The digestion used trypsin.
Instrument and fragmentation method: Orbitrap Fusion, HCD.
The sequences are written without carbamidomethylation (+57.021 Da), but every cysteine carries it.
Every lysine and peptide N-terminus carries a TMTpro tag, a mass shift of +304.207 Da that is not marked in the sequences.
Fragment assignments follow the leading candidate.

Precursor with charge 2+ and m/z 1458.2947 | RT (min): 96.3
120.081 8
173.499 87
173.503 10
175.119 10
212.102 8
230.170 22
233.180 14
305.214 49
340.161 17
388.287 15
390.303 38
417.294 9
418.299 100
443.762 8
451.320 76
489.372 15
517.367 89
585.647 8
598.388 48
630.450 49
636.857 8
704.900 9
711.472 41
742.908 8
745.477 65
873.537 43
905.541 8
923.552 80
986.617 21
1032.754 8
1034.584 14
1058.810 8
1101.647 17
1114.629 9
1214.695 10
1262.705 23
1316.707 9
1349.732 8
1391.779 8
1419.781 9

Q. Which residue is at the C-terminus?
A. K (lysine).

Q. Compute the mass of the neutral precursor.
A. Evaluating 2 × (m/z − 1.00728) gives 2914.575 Da.

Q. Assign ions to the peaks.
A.
| m/z | ion |
|---|---|
| 120.081 | imm F |
| 212.102 | internal-PN |
| 305.214 | cleaved tag |
| 340.161 | internal-PNQ |
| 390.303 | a1 |
| 418.299 | b1 |
| 451.320 | y1 |
| 489.372 | a2 |
| 517.367 | b2 |
| 598.388 | y2 |
| 630.450 | b3 |
| 711.472 | y3 |
| 745.477 | b4 |
| 873.537 | b5 |
| 905.541 | y5-H2O |
| 923.552 | y5 |
| 986.617 | b6 |
| 1034.584 | y6-NH3 |
| 1101.647 | b7 |
| 1262.705 | y8 |
| 1349.732 | y9 |
| 1391.779 | a10 |
| 1419.781 | b10 |

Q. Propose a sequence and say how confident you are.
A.
1. LVIDQIDNGFFSPNQPDLFK (0.99)

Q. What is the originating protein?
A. Glycogen phosphorylase, liver form (Pygl, P09811), residues 741 to 760.

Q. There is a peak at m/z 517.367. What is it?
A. m/z 517.367 = b2; the first 2 residues (LV), charge 1+.

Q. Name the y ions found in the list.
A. y1, y2, y3, y5, y8 and y9.

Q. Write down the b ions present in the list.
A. b1, b2, b3, b4, b5, b6, b7 and b10.